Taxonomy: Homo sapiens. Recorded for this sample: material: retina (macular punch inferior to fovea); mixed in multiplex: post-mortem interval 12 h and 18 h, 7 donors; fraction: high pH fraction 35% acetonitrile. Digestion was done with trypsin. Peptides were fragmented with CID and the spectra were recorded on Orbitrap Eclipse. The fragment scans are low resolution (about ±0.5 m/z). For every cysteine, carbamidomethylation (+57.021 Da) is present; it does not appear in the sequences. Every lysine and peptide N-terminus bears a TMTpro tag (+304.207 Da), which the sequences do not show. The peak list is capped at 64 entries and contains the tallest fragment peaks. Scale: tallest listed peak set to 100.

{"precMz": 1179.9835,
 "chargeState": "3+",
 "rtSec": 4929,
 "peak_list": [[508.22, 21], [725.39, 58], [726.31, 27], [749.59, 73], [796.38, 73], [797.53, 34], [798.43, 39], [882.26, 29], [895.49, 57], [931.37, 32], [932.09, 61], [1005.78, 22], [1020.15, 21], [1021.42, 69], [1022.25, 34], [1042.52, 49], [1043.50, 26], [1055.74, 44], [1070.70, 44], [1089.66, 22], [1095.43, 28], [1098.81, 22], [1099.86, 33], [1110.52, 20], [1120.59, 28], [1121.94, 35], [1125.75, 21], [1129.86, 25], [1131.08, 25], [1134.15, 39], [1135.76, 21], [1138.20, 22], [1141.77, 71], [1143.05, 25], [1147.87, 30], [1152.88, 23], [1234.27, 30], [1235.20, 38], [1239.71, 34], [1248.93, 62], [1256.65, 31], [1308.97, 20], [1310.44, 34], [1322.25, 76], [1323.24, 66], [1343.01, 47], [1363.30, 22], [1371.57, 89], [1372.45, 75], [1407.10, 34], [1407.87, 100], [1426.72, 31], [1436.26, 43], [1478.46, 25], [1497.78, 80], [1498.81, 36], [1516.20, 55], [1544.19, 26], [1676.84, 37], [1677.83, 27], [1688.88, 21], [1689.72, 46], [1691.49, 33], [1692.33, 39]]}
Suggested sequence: FVSKPGGSEPPAVFTGDTLFVAGCGK
Confidence in the match: 99%
Modifications: only the fixed ones | Calculated mass: 3536.9159 Da | Share of listed intensity explained: 51% | Cleavages seen: 12 of 25 | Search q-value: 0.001 | From protein: Hydroxyacylglutathione hydrolase, mitochondrial (HAGH, Q16775) | Protein positions: 166-191
Fragment matches: 508.22 -> y2; 725.39 -> y4; 796.38 -> y5; 895.49 -> y6; 1042.52 -> y7; 1256.65 -> y9; 1676.84 -> y13; 1021.42 -> y17++; 1070.70 -> b4; 1497.78 -> b9; 749.59 -> b9++; 882.26 -> b12++; 931.37 -> b13++; 1055.74 -> b15++; 1141.77 -> b17++; 1248.93 -> b19++; 1322.25 -> b20++; 1407.10 -> b22++; 1436.26 -> b23++; 1516.20 -> b24++; 1371.57 -> y10 or b21++; 1544.19 -> b25++ or y25++; 726.31 -> y4 13C; 797.53 -> y5 13C; 1043.50 -> y7 13C; 1498.81 -> b9 13C; 1677.83 -> y13 13C